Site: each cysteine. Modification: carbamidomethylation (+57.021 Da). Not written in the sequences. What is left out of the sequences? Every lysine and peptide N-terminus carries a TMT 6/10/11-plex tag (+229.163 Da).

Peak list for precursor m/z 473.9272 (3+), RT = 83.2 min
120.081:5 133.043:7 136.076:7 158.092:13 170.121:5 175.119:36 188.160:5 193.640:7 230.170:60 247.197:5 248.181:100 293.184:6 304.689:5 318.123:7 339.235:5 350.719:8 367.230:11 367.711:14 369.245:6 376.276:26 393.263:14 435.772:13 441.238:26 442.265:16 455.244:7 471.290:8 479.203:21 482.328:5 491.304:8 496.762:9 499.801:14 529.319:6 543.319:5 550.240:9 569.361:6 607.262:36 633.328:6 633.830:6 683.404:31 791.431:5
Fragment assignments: 175.119 (y1), 479.203 (y4), 550.240 (y5), 607.262 (y6), 193.640 (b1^2+), 350.719 (b5^2+), 435.772 (b7^2+), 471.290 (b8^2+), 499.801 (b9^2+), 543.319 (b10^2+), 158.092 (y1-17), 318.123 (y2-17), 482.328 (b2-17), 569.361 (b3-17), 683.404 (b5-17), 133.043 (immonium C(cam)), 230.170 (intact tag)
Candidate peptides: {"RLSGGLGAGSCR": "99%"}
Modifications: only the fixed ones
Calculated monoisotopic mass: 1418.7615 Da
Precursor mass error: -1.2 ppm
Matched intensity: 48%
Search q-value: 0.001
From protein: Keratin, type I cytoskeletal 17 (KRT17, Q04695)
Residues: 30-41
Neutral mass: 1418.760 Da
Specificity: one end was not made by the enzyme
Residues whose order the peaks leave open: L2-G5

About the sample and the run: The specimen is from Homo sapiens. Sample conditions: material: lung tissue; clinical group: never-smoker lung adenocarcinoma without EGFR or ALK alteration; extract: tryptic peptides, high-pH reversed-phase fraction, global proteome; fraction: 1. Enzymatic digestion was performed using trypsin. Peptides were fragmented with HCD and the spectra were recorded on Q Exactive.